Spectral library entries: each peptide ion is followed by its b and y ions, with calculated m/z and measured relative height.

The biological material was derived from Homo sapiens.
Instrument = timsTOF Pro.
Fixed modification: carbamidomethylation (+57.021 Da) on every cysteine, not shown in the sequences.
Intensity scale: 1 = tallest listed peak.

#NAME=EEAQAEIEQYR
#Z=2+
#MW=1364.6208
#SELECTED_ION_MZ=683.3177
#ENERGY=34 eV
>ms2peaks
259.092 <0.909>[b2] 330.130 <0.251>[b3] 338.182 <0.294>[y2] 458.188 <0.203>[b4] 466.241 <0.284>[y3]
529.225 <0.213>[b5] 595.283 <0.444>[y4] 658.268 <0.201>[b6] 708.367 <0.647>[y5] 837.410 <0.193>[y6]
900.395 <0.203>[b8] 908.447 <1.000>[y7] 1036.506 <0.365>[y8] 1107.543 <0.137>[y9] 1236.585 <0.102>[y10]
END

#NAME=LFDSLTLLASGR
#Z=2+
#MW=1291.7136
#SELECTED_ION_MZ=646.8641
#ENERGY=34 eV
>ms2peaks
261.160 <0.237>[b2] 319.172 <0.155>[y3] 376.187 <0.408>[b3] 390.210 <0.232>[y4] 463.219 <0.344>[b4]
503.294 <0.173>[y5] 616.378 <0.178>[y6] 717.425 <1.000>[y7] 790.435 <0.150>[b7] 830.509 <0.310>[y8]
903.519 <0.100>[b8] 917.541 <0.387>[y9] 974.556 <0.096>[b9] 1032.568 <0.346>[y10] 1179.637 <0.171>[y11]
END

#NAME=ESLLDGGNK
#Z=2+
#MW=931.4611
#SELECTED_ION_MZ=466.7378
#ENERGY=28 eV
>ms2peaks
261.156 <0.877>[y2] 375.199 <0.164>[y4] 490.226 <1.000>[y5] 603.310 <0.555>[y6] 716.394 <0.630>[y7]
803.426 <0.534>[y8]
END

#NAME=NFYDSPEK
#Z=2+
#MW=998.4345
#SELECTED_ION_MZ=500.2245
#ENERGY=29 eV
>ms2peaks
373.208 <0.257>[y3] 460.240 <0.292>[y4] 575.267 <1.000>[y5] 738.330 <0.943>[y6] 885.399 <0.132>[y7]
END

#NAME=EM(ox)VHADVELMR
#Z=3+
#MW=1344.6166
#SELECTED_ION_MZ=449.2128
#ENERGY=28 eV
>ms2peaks
306.159 <0.389>[y2] 419.243 <0.573>[y3] 485.742 <1.000>[y8^2] 513.213 <0.216>[b4] 548.286 <0.432>[y4]
608.794 <0.859>[y10^2] 647.354 <0.384>[y5] 699.277 <0.368>[b6] 762.381 <0.335>[y6] 833.419 <0.454>[y7]
927.388 <0.303>[b8] 970.477 <0.557>[y8]
END

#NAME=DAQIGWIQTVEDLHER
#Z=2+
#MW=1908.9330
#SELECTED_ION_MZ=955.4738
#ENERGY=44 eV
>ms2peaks
315.130 <0.599>[b3] 428.214 <0.627>[b4] 441.220 <0.937>[y3] 485.235 <1.000>[b5] 554.305 <0.605>[y4]
669.331 <0.465>[y5] 671.315 <0.387>[b6] 784.399 <0.613>[b7] 798.374 <0.275>[y6] 897.442 <0.683>[y7]
998.490 <0.373>[y8] 1112.573 <0.634>[b10] 1126.549 <0.662>[y9] 1239.633 <0.570>[y10] 1482.734 <0.253>[y12]
END

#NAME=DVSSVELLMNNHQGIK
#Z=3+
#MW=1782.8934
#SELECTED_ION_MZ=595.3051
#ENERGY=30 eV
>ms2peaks
445.277 <0.714>[y4] 471.235 <0.479>[y8^2] 584.319 <0.899>[y10^2] 648.840 <0.958>[y11^2] 696.379 <0.580>[y6]
698.374 <1.000>[y12^2] 741.890 <0.899>[y13^2] 785.406 <0.765>[y14^2] 810.422 <0.571>[y7] 941.462 <0.613>[y8]
1054.546 <0.672>[y9] 1167.630 <0.311>[y10] 1296.673 <0.386>[y11]
END

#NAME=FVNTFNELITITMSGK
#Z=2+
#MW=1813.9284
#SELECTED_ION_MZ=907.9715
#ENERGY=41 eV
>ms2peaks
247.144 <0.489>[b2] 291.166 <0.626>[y3] 361.187 <0.661>[b3] 422.207 <0.316>[y4] 462.235 <0.546>[b4]
523.254 <0.839>[y5] 609.303 <0.494>[b5] 636.339 <0.500>[y6] 723.346 <0.512>[b6] 737.386 <0.937>[y7]
850.470 <1.000>[y8] 852.389 <0.931>[b7] 963.554 <0.506>[y9] 965.473 <0.328>[b8] 1078.557 <0.419>[b9]
1092.597 <0.477>[y10] 1179.604 <0.368>[b10] 1206.640 <0.512>[y11] 1292.688 <0.236>[b11] 1353.708 <0.598>[y12]
1454.756 <0.379>[y13] 1568.799 <0.224>[y14]
END

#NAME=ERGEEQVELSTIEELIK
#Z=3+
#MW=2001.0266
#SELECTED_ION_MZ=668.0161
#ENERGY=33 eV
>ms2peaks
601.258 <0.704>[b5] 729.316 <0.306>[b6] 744.450 <1.000>[y6] 828.385 <0.898>[b7] 845.498 <0.815>[y7]
932.530 <0.370>[y8] 957.427 <0.778>[b8] 1045.614 <0.722>[y9] 1070.511 <0.778>[b9] 1157.543 <0.463>[b10]
1174.656 <0.324>[y10]
END

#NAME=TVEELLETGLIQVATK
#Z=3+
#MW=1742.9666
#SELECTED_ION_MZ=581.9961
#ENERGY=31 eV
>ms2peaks
546.325 <0.500>[y5] 572.293 <0.229>[b5] 659.409 <0.688>[y6] 685.377 <1.000>[b6] 772.493 <0.402>[y7]
814.419 <0.688>[b7] 829.514 <0.213>[y8] 930.562 <0.205>[y9] 1059.604 <0.541>[y10] 1085.573 <0.492>[b10]
END

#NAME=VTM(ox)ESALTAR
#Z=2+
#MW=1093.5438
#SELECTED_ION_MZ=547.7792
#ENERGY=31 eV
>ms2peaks
347.204 <0.828>[y3] 460.288 <0.877>[y4] 531.325 <0.623>[y5] 618.357 <0.517>[y6] 747.400 <1.000>[y7]
894.435 <0.697>[y8] 995.483 <0.287>[y9]
END

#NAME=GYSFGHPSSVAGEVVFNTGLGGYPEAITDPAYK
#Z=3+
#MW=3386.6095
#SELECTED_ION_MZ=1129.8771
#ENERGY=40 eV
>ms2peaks
310.176 <0.544>[y2] 478.266 <0.551>[y4] 512.214 <0.463>[b5] 552.782 <0.787>[y10^2] 593.293 <0.912>[y5]
649.273 <0.456>[b6] 688.318 <0.963>[b14^2] 694.341 <0.713>[y6] 737.852 <0.757>[b15^2] 776.388 <0.191>[y15^2]
807.425 <0.647>[y7] 811.386 <0.198>[b16^2] 833.358 <0.412>[b8] 868.407 <0.603>[b17^2] 878.462 <0.662>[y8]
918.931 <0.625>[b18^2] 957.468 <1.000>[y18^2] 1003.984 <0.529>[b20^2] 1007.504 <0.684>[y9] 1032.495 <0.404>[b21^2]
1061.005 <0.522>[b22^2] 1090.495 <0.537>[b11] 1104.557 <0.757>[y10] 1142.537 <0.566>[b23^2] 1255.585 <0.676>[b25^2]
1267.620 <0.154>[y11] 1276.559 <0.375>[b13] 1347.645 <0.448>[b27^2] 1381.663 <0.397>[y13] 1455.683 <0.537>[b29^2]
1474.696 <0.485>[b15] 1494.747 <0.302>[y14] 1621.765 <0.390>[b16]
END

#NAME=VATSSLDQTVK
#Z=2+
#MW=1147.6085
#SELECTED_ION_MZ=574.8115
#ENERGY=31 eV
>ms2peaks
347.229 <0.496>[y3] 475.287 <0.976>[y4] 559.309 <0.683>[b6] 590.314 <0.480>[y5] 703.398 <0.569>[y6]
790.430 <1.000>[y7] 877.463 <0.553>[y8] 978.510 <0.927>[y9] 1049.547 <0.886>[y10]
END